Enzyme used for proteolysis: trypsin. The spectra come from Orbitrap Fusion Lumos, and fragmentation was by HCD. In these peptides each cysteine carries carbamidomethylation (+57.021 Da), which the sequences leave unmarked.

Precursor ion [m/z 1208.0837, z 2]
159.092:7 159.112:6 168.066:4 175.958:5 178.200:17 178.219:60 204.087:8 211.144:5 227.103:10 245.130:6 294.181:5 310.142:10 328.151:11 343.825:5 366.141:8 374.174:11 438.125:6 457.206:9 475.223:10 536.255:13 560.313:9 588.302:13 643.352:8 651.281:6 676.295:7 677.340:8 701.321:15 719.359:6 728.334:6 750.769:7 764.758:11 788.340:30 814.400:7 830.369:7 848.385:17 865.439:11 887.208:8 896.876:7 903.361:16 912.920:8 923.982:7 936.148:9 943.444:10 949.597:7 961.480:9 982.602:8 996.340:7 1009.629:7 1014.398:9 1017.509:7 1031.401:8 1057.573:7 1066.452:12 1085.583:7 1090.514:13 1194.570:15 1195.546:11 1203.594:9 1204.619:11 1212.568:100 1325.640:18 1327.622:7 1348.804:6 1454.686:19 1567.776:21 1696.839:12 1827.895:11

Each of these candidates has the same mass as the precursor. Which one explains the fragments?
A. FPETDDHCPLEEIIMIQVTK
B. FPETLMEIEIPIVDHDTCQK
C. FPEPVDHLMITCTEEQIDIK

Answer: B (FPETLMEIEIPIVDHDTCQK). b and y ions that find a matching peak: 3 for A, 18 for B and 2 for C.

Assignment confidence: firm, 99%
Labelled peaks:
  536.255 y4
  651.281 y5
  788.340 y6
  903.361 y7
  1212.568 y10
  1325.640 y11
  1454.686 y12
  1567.776 y13
  1696.839 y14
  1827.895 y15
  245.130 b2
  374.174 b3
  475.223 b4
  588.302 b5
  848.385 b7
  961.480 b8
  1090.514 b9
  1203.594 b10
  1194.570 y10-18
  1195.546 y10-17
  457.206 b4-18
  701.321 b6-18
  830.369 b7-18
  943.444 b8-18
  560.313 a5
  211.144 internal-IP
  227.103 internal-PE
  310.142 internal-PET-18
  328.151 internal-PET